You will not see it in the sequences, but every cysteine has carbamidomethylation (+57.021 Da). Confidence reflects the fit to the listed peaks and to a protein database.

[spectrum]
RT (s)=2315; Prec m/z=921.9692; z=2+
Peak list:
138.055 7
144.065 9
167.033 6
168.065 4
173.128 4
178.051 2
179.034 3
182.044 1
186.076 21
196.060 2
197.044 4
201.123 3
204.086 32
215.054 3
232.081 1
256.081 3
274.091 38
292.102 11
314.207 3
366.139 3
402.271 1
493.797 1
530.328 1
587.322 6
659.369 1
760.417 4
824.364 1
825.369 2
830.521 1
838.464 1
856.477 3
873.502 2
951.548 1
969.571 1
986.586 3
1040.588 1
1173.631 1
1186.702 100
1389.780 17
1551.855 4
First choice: SILLTEQALAK plus O-linked sugar of composition HexNAc1Hex1NeuAc1 (+656.228 Da), site not determined
Estimated confidence: fairly high
Other possibilities: none found
Matched peaks:
1186.702 Y0
274.091 NeuAc-H2O oxonium
204.086 HexNAc oxonium
186.076 HexNAc-H2O oxonium
1389.780 Y1
292.102 NeuAc oxonium
144.065 HexNAc fragment oxonium
138.055 HexNAc fragment oxonium
173.128 a2
760.417 y7
168.065 HexNAc-2H2O oxonium
366.139 HexHexNAc oxonium
314.207 b3
201.123 b2
986.586 y9
856.477 b8
873.502 y8
530.328 y5
659.369 y6
951.548 b9-H2O
1040.588 b10
402.271 y4
838.464 b8-H2O
493.797 y9++

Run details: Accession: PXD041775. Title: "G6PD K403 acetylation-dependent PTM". The biological material was derived from Homo sapiens. Sample conditions: strain: HEK293T; material: immunoprecipitated Flag-tagged G6PD (gel band); extract: anti-Flag immunoprecipitation, in-gel tryptic digest. Cleaved with trypsin. MS instrument: Q Exactive | fragmentation: HCD.